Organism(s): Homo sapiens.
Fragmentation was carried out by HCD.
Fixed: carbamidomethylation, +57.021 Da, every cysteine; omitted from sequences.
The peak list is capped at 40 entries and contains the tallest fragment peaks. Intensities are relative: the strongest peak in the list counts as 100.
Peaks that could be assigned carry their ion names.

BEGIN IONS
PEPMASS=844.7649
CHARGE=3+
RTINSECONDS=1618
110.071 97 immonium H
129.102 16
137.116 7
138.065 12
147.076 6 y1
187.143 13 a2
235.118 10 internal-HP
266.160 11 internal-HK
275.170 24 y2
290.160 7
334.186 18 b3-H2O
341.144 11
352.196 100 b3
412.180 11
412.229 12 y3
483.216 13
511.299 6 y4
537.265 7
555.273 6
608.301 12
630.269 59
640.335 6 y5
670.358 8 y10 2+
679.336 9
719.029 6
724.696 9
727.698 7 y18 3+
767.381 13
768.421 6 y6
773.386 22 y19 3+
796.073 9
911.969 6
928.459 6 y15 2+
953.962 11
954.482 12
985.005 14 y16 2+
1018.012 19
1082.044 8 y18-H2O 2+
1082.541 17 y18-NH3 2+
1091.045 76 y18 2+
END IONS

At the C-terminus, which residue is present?
Glutamine (Q)

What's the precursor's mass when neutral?
Taking the proton mass 1.00728 off the m/z and then multiplying by 3 gives 2531.273 Da.

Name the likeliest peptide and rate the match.
TLHPDLGTDKDKEQWKEVHKQ
Confidence: confident